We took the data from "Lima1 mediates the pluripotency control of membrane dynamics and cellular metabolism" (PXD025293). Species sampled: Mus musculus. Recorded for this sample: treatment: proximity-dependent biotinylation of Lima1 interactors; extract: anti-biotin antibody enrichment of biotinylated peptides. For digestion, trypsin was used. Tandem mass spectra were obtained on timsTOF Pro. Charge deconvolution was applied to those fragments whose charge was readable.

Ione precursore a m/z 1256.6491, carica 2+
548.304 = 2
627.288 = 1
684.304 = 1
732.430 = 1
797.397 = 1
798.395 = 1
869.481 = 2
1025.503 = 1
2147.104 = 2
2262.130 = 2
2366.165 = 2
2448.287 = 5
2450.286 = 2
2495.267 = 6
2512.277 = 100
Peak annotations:
2512.277 → precursor
2147.104 → y20
2366.165 → b22
548.304 → y5
2262.130 → y21
869.481 → y8
684.304 → b6
1025.503 → b9
732.430 → y7
797.397 → b7
627.288 → b5
Suggested sequence: IHDNFGIVEGLM(ox)TTVHAITATQK (0.90)
PTMs: oxidation on M12 | Elemental formula: C110H178N30O35S | Calculated mass: 2511.2792 Da | Error: +1.8 ppm | Bond coverage: 10 of 22 | Neutral mass: 2511.284 Da